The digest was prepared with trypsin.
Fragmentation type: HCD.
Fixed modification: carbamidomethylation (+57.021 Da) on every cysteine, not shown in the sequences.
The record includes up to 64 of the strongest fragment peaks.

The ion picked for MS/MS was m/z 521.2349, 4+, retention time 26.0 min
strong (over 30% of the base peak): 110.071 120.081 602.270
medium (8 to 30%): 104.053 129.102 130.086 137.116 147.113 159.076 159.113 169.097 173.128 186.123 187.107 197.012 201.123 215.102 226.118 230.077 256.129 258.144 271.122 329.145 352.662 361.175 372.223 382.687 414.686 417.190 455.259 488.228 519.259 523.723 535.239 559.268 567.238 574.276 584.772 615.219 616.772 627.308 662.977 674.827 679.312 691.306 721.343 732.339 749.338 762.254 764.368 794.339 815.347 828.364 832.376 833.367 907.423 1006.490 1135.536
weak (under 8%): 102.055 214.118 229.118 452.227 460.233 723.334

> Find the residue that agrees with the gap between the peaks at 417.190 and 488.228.
The difference is 71.038, which corresponds to alanine (A), residue mass 71.037.

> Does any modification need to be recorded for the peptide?
Yes. What should be reported: oxidation on M15.

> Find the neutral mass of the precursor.
Multiplying (m/z − 1.00728) by 4 gives a neutral mass of 2080.910 Da.

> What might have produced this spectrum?
  MREANFTVSSMHGDM[Oxidation]PQK: secure

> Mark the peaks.
120.081: immonium F
602.270: b5
110.071: immonium H
567.238: y10²⁺
173.128: internal-TV-CO
721.343: a6
691.306: y6
129.102: y1-H2O
749.338: b6
616.772: y11²⁺
372.223: y3
147.113: y1
535.239: y10-CH4SO²⁺
187.107: internal-VS
627.308: y6-CH4SO
414.686: y7²⁺
828.364: y7
201.123: internal-TV
104.053: immonium M
488.228: b4
764.368: y7-CH4SO
169.097: internal-VS-H2O
130.086: y1-NH3
417.190: b3
519.259: y4
226.118: internal-PQ
574.276: a5
271.122: b2-NH3
584.772: y11-CH4SO²⁺
832.376: b7-H2O
455.259: y4-CH4SO
382.687: y7-CH4SO²⁺
159.113: internal-VS-CO
523.723: y9²⁺
833.367: y15²⁺
258.144: y2-NH3
102.055: immonium E
460.233: a4

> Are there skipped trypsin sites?
1 found, after R2.

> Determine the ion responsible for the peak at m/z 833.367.
mz=833.367; ion=y15²⁺; description=the last 15 residues (ANFTVSSMHGDMPQK), charge 2+

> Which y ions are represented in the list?
y1, y3, y4, y6, y7, y9, y10, y11 and y15.